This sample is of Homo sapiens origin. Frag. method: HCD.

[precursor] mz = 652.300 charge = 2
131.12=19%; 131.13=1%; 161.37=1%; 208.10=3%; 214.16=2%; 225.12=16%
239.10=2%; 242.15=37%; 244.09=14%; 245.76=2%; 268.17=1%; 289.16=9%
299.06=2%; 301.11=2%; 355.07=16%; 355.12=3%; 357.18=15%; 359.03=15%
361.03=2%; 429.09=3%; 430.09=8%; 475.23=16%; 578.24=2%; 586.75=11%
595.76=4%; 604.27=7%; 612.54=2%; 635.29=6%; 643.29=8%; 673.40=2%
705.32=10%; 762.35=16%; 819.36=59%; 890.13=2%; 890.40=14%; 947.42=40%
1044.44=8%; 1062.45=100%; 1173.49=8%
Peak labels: y3 289.16; y5 475.23; y6 604.27; y7 705.32; y8 762.35; y9 819.36; y10 890.40; y11 947.42; y12 1062.45; y13++ 595.76; b2 242.15; b3 357.18; y12-H2O 1044.44; y13-NH3 1173.49; y13-H2O++ 586.75; b2-NH3 225.12; a2 214.16; parent-H2O++ 643.29; internal QD 244.09; internal QDG 301.11
Top candidate: LQDGAGGTEGEGGR
Posterior probability: 0.99
Monoisotopic mass: 1302.5800 Da | Protein: Pre-B-cell leukemia transcription factor 1 (PBX1, P40424) | Taxon: Homo sapiens | Stretches of unproven order: G10-E11, G12-R14